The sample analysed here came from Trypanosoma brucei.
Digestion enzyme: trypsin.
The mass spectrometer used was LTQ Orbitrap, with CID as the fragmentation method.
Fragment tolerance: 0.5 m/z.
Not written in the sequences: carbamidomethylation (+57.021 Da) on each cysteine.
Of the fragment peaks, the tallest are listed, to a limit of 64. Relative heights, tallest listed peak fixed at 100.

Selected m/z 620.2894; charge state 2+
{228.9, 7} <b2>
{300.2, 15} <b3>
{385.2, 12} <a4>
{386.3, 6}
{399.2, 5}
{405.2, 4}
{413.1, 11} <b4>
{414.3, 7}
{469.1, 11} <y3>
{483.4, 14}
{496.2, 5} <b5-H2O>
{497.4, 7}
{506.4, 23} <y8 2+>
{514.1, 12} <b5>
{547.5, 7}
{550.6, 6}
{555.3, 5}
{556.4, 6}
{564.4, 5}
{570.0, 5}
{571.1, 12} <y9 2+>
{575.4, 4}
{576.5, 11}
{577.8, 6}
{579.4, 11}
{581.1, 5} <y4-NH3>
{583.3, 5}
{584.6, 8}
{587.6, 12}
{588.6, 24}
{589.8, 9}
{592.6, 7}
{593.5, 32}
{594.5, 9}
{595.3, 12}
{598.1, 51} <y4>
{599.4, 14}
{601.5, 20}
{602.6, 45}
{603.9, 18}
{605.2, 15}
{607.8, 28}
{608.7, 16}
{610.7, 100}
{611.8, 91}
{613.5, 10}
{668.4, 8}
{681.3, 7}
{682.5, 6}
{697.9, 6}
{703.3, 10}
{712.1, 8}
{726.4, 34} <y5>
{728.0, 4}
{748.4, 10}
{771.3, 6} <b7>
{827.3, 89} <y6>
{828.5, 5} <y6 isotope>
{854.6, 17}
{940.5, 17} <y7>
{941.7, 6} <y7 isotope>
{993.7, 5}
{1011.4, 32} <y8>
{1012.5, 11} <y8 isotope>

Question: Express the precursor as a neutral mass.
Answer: It comes to 1238.564 Da, via (m/z − 1.00728) × 2.

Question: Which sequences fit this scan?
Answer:
#1 VEAITQEM(ox)M(ox)R [0.99]

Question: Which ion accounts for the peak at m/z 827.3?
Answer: m/z 827.3 = y6; the last 6 residues (TQEMMR), charge 1+.